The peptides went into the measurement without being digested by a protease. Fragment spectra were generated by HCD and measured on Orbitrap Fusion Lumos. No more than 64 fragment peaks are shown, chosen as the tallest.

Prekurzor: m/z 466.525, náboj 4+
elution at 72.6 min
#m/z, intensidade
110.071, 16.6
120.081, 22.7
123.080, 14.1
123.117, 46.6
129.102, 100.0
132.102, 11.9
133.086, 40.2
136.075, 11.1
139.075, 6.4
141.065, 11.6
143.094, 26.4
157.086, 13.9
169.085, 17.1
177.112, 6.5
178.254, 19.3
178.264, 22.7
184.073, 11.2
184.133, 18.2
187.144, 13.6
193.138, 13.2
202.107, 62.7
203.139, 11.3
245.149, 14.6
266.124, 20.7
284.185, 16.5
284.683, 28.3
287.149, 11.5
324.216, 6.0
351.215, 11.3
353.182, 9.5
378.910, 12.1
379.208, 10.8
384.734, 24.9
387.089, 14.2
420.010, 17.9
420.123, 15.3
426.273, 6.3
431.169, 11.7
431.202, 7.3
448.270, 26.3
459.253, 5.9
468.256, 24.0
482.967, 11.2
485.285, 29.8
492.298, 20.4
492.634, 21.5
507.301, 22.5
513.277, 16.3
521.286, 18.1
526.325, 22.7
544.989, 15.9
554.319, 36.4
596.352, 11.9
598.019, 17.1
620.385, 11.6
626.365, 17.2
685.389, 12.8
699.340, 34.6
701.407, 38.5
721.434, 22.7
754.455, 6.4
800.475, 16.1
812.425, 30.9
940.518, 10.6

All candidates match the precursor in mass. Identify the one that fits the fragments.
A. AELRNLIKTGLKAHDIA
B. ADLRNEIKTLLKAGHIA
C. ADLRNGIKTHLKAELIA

Answer: B

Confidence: near certain, 99%
What each peak is: 110.07 -> imm H, 203.14 -> y2, 379.21 -> y4-H2O, 420.01 -> y15++++, 468.26 -> y5, 521.29 -> b9++, 554.32 -> b15+++, 596.35 -> y6, 598.02 -> y16+++, 699.34 -> b6, 812.43 -> b7, 940.52 -> b8